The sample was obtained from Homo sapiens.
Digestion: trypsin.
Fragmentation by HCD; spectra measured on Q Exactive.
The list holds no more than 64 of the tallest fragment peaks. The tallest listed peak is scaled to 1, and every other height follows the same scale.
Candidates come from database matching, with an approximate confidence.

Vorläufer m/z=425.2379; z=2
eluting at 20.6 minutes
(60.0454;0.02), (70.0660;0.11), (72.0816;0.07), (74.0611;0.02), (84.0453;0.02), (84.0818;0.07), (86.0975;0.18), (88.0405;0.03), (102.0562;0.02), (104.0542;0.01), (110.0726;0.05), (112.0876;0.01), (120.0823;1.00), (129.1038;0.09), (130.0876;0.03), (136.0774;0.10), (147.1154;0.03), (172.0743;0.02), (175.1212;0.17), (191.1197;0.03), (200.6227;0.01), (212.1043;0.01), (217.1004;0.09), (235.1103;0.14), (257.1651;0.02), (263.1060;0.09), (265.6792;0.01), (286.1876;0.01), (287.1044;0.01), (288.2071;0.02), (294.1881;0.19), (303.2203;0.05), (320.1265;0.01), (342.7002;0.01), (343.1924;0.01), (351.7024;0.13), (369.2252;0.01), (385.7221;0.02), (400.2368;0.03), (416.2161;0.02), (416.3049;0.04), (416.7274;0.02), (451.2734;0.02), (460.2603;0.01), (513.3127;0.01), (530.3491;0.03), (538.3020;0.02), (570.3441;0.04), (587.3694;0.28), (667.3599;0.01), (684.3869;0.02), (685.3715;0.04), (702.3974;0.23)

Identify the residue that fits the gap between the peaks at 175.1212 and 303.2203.
A residue mass of 128.0950, that of lysine (K), matches the observed gap of 128.0991.

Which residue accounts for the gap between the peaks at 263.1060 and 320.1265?
Taking the difference yields 57.0205, in agreement with glycine (G), residue mass 57.0215.

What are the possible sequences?
FDGNLKR [98%]

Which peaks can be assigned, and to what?
y_1 (175.1212) | y_2 (303.2203) | y_3 (416.3049) | y_4 (530.3491) | y_4 2+ (265.6792) | y_5 (587.3694) | y_5 2+ (294.1881) | y_6 (702.3974) | y_6 2+ (351.7024) | b_2 (263.1060) | b_3 (320.1265) | y_2-NH3 (286.1876) | y_4-NH3 2+ (257.1651) | y_5-NH3 (570.3441) | y_6-H2O (684.3869) | y_6-NH3 (685.3715) | y_6-H2O 2+ (342.7002) | y_6-NH3 2+ (343.1924) | a_2 (235.1103) | parent-NH3 2+ (416.7274) | int. GN (172.0743) | int. DGN (287.1044) | Imm-K-NH3 (84.0818) | Imm-L/I (86.0975) | Imm-D (88.0405) | Imm-R-NH3 (112.0876) | Imm-F (120.0823)

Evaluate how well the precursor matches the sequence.
The expected m/z is 425.2325, making the error +12.7 ppm.

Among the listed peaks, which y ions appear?
y1, y2, y3, y4, y5 and y6.

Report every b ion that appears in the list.
b2 and b3.

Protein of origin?
Protein disulfide-isomerase A3 (PDIA3, P30101), residues 357 to 363.